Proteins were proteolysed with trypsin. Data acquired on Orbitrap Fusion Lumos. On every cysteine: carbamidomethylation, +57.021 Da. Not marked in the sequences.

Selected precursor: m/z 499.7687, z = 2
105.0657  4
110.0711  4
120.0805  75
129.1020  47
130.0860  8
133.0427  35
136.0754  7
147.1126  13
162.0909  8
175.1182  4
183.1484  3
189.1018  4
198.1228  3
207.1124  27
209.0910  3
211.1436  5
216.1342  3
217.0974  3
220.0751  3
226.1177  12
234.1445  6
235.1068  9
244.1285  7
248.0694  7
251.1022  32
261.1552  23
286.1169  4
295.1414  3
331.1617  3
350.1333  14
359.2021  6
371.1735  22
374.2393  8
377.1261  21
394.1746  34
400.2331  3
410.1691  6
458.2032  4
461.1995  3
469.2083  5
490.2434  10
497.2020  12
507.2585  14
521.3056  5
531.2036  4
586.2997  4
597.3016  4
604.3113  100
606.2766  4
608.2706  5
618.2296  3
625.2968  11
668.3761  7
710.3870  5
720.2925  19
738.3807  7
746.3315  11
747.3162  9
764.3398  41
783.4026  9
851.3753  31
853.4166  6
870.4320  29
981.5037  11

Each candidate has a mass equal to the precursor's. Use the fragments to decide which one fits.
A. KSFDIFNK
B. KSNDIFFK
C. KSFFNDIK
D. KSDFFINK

D, i.e. KSDFFINK. Tally of matched b and y ions: 7 for A, 4 for B, 4 for C and 11 for D.

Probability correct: 0.99
Assignments: y1 = 147.1126, y2 = 261.1552, y3 = 374.2393, y4 = 521.3056, y5 = 668.3761, y6 = 783.4026, y7 = 870.4320, b2 = 216.1342, b3 = 331.1617, b5 = 625.2968, b6 = 738.3807, y1-H2O = 129.1020, y1-NH3 = 130.0860, y2-NH3 = 244.1285, b2-H2O = 198.1228, b4-NH3 = 461.1995, b5-NH3 = 608.2706, a5 = 597.3016, a6 = 710.3870, SDF internal = 350.1333, DFF internal = 410.1691, SDFF internal = 497.2020, F immonium = 120.0805